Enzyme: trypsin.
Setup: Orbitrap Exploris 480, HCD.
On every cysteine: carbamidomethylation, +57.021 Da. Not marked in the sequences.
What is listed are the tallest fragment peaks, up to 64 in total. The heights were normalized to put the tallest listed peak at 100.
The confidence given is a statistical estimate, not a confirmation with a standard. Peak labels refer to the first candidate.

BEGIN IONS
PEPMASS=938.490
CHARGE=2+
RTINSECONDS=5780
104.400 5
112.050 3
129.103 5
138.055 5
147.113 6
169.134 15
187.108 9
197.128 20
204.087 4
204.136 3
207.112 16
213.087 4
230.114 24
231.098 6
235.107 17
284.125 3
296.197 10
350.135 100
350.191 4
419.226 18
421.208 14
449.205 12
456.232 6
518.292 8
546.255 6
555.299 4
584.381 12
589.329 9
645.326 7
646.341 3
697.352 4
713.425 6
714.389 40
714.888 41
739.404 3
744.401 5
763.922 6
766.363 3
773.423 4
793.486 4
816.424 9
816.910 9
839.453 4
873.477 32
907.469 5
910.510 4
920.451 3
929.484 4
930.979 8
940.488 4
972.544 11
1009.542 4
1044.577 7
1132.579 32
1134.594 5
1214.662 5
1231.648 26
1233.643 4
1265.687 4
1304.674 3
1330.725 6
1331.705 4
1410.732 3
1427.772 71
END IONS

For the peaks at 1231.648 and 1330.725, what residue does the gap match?
The difference is 99.077, which corresponds to valine (V), residue mass 99.068.

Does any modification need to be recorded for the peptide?
No, nothing to report.

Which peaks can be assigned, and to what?
- y1-H2O, 129.103
- y1, 147.113
- VP-CO internal, 169.134
- y2-NH3, 187.108
- VP internal, 197.128
- y2, 204.136
- a2, 207.112
- b2, 235.107
- VPV internal, 296.197
- b3, 350.135
- y5, 419.226
- a4, 421.208
- b4, 449.205
- y6, 518.292
- b5, 546.255
- PVVCV internal, 555.299
- y7, 589.329
- b6, 645.326
- y15²⁺, 714.389
- y15²⁺ iso1, 714.888
- b7, 744.401
- y16²⁺, 763.922
- y10, 873.477
- precursor-H2O²⁺, 929.484
- y11, 972.544
- y12, 1132.579
- y13, 1231.648
- y14, 1330.725
- y15-NH3, 1410.732
- y15, 1427.772

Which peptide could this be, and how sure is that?
- SFDVPVVCVGNLAVGGTGK (90%)

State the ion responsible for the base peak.
The ion b3 gives the peak at m/z 350.135; it corresponds to the first 3 residues (SFD), charge 1+.

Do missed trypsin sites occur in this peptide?
Zero.